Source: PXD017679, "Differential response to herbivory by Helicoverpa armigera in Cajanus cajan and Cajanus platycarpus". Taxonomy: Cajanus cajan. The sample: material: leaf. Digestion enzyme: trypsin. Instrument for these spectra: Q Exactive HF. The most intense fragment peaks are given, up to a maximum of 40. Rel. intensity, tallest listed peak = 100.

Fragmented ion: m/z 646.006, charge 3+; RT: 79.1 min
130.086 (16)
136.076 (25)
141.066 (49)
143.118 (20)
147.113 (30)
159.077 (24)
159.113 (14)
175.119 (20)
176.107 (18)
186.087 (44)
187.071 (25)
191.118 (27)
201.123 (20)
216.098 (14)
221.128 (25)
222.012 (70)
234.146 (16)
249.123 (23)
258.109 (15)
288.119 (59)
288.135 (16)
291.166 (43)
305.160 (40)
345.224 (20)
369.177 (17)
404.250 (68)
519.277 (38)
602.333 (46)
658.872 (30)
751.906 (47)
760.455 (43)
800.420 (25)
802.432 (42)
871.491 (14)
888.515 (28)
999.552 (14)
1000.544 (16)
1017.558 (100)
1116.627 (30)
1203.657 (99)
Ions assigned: [(130.086, "y1-NH3"), (141.066, "internal TG-H2O"), (147.113, "y1"), (159.077, "internal TG"), (186.087, "b3"), (187.071, "internal GE"), (201.123, "internal IS"), (221.128, "internal FT-CO"), (234.146, "y2"), (249.123, "internal FT"), (258.109, "internal EQ"), (288.119, "internal TGE"), (291.166, "y3"), (404.250, "y4"), (519.277, "y5"), (602.333, "y11²⁺"), (658.872, "y12²⁺"), (751.906, "y14²⁺"), (760.455, "y7"), (802.432, "y15²⁺"), (871.491, "y8-NH3"), (888.515, "y8"), (999.552, "y9-H2O"), (1017.558, "y9"), (1116.627, "y10"), (1203.657, "y11")]
Top hit: GGAFTGEISVEQLKDLGSK (confidence 0.99)
Modified residues: none; Formula: C84H138N22O30; Monoisotopic mass: 1934.9949 Da; Bond coverage: 14 of 18; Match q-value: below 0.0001; From protein: Triosephosphate isomerase, chloroplastic (KK1_010253, A0A151TVE0); Species: Cajanus cajan; Stretches of unproven order: G1-A3, G6-E7, L13-K14